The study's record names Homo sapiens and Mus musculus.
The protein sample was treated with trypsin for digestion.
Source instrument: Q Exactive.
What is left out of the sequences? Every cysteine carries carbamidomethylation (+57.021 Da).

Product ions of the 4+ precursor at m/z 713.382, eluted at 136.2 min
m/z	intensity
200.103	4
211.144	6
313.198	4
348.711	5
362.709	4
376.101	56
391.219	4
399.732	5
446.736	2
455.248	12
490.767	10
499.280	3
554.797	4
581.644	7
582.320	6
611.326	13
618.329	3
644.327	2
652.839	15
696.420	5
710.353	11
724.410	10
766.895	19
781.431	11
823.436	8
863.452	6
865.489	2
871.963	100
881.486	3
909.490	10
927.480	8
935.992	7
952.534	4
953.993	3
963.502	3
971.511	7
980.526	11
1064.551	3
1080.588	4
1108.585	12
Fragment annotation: y7 863.452 | y11++ 652.839 | y12++ 710.353 | y13++ 766.895 | y14++ 823.436 | y15++ 871.963 | y15+++ 581.644 | y16++ 935.992 | y17++ 971.511 | b3 313.198 | b6 611.326 | b7 724.410 | b7++ 362.709 | b8 781.431 | b8++ 391.219 | b9 909.490 | b9++ 455.248 | b10 980.526 | b10++ 490.767 | b11 1108.585 | b11++ 554.797 | y11-NH3++ 644.327 | y16-NH3++ 927.480 | b9-NH3++ 446.736 | b10-NH3 963.502 | a7 696.420 | a10 952.534 | a11 1080.588 | int. QA 200.103 | int. PI 211.144
Proposed sequence: VGRPSNIGQAQPIIDQLAEEARAFNR
Confidence in the match: 0.90
PTMs: none
Elemental formula: C122H200N40O39
Monoisotopic mass: 2849.4896 Da
Intensity explained: 78%
Bond coverage: 12 of 25
Precursor neutral mass: 2849.499 Da
Order not fixed by the main ion series: V1-R3, P4-N6, Q16-E19, E20-R26